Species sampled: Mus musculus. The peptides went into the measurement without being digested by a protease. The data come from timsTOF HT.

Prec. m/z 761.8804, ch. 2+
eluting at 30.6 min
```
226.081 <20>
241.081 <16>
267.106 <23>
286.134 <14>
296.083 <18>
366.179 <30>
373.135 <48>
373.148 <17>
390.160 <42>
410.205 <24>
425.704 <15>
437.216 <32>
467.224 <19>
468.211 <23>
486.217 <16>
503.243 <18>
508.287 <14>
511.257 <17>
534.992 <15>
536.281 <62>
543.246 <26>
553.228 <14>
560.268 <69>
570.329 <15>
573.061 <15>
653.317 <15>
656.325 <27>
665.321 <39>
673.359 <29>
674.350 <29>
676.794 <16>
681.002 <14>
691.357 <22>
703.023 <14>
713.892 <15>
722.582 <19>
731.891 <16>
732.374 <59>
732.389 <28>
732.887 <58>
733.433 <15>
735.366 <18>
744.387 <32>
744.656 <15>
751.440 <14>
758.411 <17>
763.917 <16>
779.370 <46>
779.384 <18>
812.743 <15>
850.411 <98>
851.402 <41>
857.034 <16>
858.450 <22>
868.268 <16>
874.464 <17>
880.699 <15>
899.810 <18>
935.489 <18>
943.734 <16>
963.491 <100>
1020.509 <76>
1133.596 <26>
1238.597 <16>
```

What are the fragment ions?
- y(3), 390.16
- y(4), 503.24
- y(5), 560.27
- y(6), 673.36
- y(7), 744.39
- b(2), 267.11
- b(3), 366.18
- b(4), 437.22
- b(5), 536.28
- b(6), 665.32
- b(7), 779.37
- b(8), 850.41
- b(8) 2+, 425.70
- b(9), 963.49
- b(10), 1020.51
- b(11), 1133.60
- y(3)-NH3, 373.14
- y(4)-NH3, 486.22
- y(5)-NH3, 543.25
- y(6)-NH3, 656.33
- a(5), 508.29
- a(9), 935.49

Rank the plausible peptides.
(+42.01)-SHVAVENALGLDQQ
Chance of being right: 0.99
Next best: none close

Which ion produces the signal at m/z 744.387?
m/z 744.387 corresponds to y(7), i.e. the last 7 residues (ALGLDQQ), charge 1+.

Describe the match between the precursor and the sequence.
m/z calculated: 761.8784. Resulting error: +2.6 ppm.

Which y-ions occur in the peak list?
y3, y4, y5, y6 and y7.